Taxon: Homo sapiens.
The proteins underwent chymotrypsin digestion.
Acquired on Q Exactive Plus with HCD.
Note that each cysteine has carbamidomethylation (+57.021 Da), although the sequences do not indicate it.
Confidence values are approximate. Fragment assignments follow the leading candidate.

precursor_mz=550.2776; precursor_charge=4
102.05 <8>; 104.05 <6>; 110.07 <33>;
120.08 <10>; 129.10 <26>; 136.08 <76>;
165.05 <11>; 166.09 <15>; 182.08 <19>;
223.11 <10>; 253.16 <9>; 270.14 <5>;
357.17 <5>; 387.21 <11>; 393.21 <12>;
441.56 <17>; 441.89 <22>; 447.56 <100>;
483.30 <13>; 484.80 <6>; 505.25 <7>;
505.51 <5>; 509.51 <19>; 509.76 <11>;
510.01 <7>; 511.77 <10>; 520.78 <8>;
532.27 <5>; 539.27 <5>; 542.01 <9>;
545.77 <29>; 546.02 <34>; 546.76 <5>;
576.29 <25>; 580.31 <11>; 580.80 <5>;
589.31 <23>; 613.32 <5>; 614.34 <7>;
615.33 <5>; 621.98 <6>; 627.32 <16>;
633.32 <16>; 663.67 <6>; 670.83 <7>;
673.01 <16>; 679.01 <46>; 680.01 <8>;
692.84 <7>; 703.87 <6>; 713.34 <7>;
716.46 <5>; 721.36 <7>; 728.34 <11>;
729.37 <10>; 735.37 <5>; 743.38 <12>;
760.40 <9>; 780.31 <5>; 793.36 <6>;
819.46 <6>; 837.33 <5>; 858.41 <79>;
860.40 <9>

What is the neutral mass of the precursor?
2197.081 Da, which is the difference m/z − 1.00728 multiplied by 4.

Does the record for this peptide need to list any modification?
None.

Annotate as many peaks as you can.
182.08 y1 +Y | 576.29 y4 +TRH | 713.34 y5 +H | 357.17 y5^2 | 670.83 y10^2 | 447.56 y10^3 | 728.34 y11^2 +D | 483.30 b4 | 614.34 b5 +M | 743.38 b6 +E | 858.41 b7 +D | 692.84 b11^2 | 627.32 b15^3 | 673.01 b16^3 +H | 253.16 b2-17 | 545.77 precursor-18^4 | 546.02 precursor-17^4 | 532.27 internal HTRH | 102.05 imm. E | 104.05 imm. M | 110.07 imm. H | 136.08 imm. Y

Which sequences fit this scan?
IRVNMEDLREQTHTRHY
Estimated confidence: confident, 99%